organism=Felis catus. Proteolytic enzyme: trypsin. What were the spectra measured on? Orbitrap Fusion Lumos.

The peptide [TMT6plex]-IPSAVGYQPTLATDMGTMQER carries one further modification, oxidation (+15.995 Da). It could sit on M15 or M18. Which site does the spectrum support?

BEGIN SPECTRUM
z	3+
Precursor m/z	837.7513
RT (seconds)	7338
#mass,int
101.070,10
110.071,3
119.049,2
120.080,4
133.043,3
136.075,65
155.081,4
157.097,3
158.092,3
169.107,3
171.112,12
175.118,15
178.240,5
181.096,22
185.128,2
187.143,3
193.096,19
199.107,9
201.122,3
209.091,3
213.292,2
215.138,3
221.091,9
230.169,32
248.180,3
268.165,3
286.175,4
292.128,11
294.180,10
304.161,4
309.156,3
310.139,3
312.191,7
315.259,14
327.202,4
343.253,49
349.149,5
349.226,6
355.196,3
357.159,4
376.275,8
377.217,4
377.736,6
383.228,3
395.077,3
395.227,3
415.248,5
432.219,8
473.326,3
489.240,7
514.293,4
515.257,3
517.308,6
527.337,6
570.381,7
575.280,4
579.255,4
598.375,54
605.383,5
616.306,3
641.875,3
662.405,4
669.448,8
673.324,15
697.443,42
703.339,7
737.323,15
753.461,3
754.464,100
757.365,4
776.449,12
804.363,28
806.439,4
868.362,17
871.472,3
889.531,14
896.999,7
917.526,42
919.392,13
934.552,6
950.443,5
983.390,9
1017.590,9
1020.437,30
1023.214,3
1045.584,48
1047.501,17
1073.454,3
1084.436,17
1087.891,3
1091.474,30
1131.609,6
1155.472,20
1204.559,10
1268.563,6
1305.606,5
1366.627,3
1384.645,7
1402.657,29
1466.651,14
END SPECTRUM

A modification at M18 accounts for y4 at 579.255 and y6 at 737.323, whereas one at M15 does not. The site is M18, and the peptide is written [TMT6plex]-IPSAVGYQPTLATDMGTM[Oxidation]QER.

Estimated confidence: firm, 99%
What each peak is:
mz,ion
101.070,Q immonium
136.075,Y immonium
157.097,VG internal
158.092,y1-NH3
171.112,AV internal
175.118,y1
181.096,PT-H2O internal
185.128,LA internal
187.143,TL-CO internal
193.096,GY-CO internal
199.107,PT internal
215.138,TL internal
221.091,GY internal
230.169,cleaved tag
268.165,TLA-H2O internal
286.175,TLA internal
292.128,YQ internal
294.180,PTL-H2O internal
304.161,y2
312.191,PTL internal
315.259,a1
343.253,b1
349.149,GYQ internal
355.196,PSAV internal
383.228,PTLA internal
432.219,y3
515.257,y4-CH4SO
527.337,b3
570.381,a4
575.280,PSAVGY internal
579.255,y4
598.375,b4
616.306,y5-CH4SO
669.448,a5
673.324,y6-CH4SO
697.443,b5
737.323,y6
754.464,b6
804.363,y7-CH4SO
868.362,y7
889.531,a7
917.526,b7
919.392,y8-CH4SO
983.390,y8
1017.590,a8
1020.437,y9-CH4SO
1045.584,b8
1084.436,y9
1091.474,y10-CH4SO
1155.472,y10
1204.559,y11-CH4SO
1268.563,y11
1305.606,y12-CH4SO
1402.657,y13-CH4SO
1466.651,y13